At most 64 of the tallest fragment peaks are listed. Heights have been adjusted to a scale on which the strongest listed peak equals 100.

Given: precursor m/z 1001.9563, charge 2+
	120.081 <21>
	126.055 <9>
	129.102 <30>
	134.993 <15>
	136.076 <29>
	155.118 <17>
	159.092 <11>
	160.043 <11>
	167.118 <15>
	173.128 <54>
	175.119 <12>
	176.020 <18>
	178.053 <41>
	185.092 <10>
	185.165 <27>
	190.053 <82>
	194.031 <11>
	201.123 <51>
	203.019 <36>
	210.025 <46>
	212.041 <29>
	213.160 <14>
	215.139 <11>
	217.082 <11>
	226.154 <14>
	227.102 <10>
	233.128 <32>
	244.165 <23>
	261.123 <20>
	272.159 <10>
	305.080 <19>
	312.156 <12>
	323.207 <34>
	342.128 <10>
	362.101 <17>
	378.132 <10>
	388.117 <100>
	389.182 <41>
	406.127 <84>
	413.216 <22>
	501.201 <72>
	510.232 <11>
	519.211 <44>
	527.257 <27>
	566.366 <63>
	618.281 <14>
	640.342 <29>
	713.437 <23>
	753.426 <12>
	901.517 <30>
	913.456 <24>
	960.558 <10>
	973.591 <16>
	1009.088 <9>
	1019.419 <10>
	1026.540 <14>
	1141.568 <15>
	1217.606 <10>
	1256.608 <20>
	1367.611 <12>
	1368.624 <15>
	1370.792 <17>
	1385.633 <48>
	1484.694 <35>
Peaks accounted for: 413.216 y3 +HEK; 527.257 y4 +N; 640.342 y5 +L; 753.426 y6 +I; 913.456 y7 +C[Carbamidomethyl]; 1026.540 y8 +I; 1141.568 y9 +D; 1385.633 y11 +ED; 1484.694 y12 +V; 190.053 b1 +[Acetyl]-M[Oxidation]; 305.080 b2 +D; 406.127 b3 +T; 519.211 b4 +L; 618.281 b5 +V; 129.102 y1-H2O; 510.232 y4-NH3; 342.128 b3-CH4SO; 388.117 b3-H2O; 501.201 b4-H2O; 378.132 a3; 185.165 LV-CO internal; 213.160 LV internal; 215.139 TL internal; 217.082 DT internal
Peptide: [Acetyl]-M[Oxidation]DTLVEDDIC[Carbamidomethyl]ILNHEK (99%)
Modified residues: acetylation on the N-terminus, oxidation on M1 and carbamidomethylation on C10 | Calculated mass: 2001.9023 Da | Precursor mass error: -2.1 ppm | Cleavages seen: 12 of 15 | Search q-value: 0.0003 | Source protein: 5-azacytidine-induced protein 2 (Azi2, Q9QYP6) | Species: Mus musculus | Order taken from the database: E6-D7, H14-K16

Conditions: organism=Mus musculus. Sample details: material: testis lysate; time: 17-18 days postpartum; treatment: anti-DICER immunoprecipitation; extract: immunoprecipitate, on-bead trypsin digest. The proteins were cleaved with trypsin. Spectra were recorded on Q Exactive HF-X using HCD fragmentation.